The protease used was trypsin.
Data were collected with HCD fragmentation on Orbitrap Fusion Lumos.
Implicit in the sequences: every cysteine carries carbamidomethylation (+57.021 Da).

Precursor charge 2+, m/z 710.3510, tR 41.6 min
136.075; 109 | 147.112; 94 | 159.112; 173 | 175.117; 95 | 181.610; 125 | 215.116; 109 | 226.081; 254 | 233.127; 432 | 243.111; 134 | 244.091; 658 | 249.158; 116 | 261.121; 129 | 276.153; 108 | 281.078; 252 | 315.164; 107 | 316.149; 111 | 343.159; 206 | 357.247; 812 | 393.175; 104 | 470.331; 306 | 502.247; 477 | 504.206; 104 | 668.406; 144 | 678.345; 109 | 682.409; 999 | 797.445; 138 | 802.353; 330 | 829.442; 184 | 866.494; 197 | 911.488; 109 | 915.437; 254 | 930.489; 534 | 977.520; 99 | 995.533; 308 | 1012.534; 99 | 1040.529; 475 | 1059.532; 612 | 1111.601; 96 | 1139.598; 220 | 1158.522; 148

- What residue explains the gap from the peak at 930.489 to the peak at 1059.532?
  Delta = 129.043; match: glutamate (E) (residue mass 129.043).

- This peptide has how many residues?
  Peptide length = 13 residues.

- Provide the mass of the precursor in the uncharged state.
  Neutral mass = 2 × (m/z − 1.00728) = 1418.687 Da.

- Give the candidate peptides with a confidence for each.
  SSSVETM(+15.99)PDLPLK
Certainty: firm

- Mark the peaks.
  147.11 = y1, 244.09 = b3-H2O, 316.15 = internal-SVE, 343.16 = b4-H2O, 357.25 = y3, 470.33 = y4, 682.41 = y6, 829.44 = y7, 866.49 = y8-CH4SO, 930.49 = y8, 995.53 = y9-CH4SO, 1059.53 = y9

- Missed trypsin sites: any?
  None.

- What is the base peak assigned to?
  m/z 682.409 is due to y6, that is, the last 6 residues (PDLPLK), charge 1+.

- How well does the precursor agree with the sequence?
  The m/z calculates to 710.3554, so the error is -6.2 ppm.

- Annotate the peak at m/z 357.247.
  The m/z 357.247 peak is y3, meaning the last 3 residues (PLK), charge 1+.